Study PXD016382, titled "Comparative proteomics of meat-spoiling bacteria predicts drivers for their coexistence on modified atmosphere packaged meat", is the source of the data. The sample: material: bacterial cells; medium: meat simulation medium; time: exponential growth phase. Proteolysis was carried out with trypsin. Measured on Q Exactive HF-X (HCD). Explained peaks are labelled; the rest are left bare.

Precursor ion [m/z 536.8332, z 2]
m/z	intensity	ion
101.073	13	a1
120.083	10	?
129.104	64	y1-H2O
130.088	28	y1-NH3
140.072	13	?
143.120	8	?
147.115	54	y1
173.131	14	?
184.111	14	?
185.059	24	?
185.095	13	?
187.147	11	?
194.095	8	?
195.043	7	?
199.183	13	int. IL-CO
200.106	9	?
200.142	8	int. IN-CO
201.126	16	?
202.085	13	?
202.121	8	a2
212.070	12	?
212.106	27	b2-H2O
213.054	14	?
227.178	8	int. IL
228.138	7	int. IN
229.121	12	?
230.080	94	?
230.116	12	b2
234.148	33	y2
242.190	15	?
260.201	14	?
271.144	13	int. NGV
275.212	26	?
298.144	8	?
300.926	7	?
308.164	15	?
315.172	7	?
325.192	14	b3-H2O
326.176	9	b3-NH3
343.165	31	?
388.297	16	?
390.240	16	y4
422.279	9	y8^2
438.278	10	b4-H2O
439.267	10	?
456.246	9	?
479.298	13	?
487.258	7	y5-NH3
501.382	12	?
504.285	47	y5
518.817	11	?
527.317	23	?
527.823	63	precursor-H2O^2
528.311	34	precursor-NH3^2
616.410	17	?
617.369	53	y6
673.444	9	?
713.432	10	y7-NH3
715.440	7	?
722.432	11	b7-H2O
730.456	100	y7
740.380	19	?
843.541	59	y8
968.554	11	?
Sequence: QTILINGVSK (very likely)
Modifications: none | Monoisotopic mass: 1071.6288 Da | Mass error: +21.5 ppm | Backbone bonds with an ion: 7 of 9 | Neutral mass: 1071.652 Da
Probable co-eluting peptide: DNLNDILKK (2+, m/z 536.81): b2 230.080, y2 275.212, b3 343.165, y3 388.297, y4 501.382, y5 616.410